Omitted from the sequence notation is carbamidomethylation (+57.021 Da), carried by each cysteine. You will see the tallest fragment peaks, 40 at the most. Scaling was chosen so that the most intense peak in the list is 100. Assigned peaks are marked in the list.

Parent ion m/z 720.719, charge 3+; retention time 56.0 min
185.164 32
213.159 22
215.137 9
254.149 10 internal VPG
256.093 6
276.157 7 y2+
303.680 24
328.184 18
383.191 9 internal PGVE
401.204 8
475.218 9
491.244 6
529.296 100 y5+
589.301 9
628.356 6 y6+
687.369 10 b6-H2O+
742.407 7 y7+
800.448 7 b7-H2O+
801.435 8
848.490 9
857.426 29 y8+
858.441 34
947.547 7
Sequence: IIDYLSLIGDTVDNVPGVEK, probability 90%
Molecular formula: C97H158N22O33
Bond coverage: 5 of 19
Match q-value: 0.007
Source protein: DNA polymerase 1 (Q9EXS4)
Protein positions: 160-179
Precursor neutral mass: 2159.135 Da
Order taken from the database: I1-V12, P16-V18, E19-K20

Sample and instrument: Sample from Burkholderia sp. H5.7(2011). Experimental condition: strain: SRS-46; genome: SAMN08567954; material: cells; treatment: untreated (no uranium); dose: 0 µM uranium; time: 1 day; medium: 4 M medium with 0.04% yeast extract. The peptides come from proteins digested with trypsin. The instrument in this experiment was Q Exactive.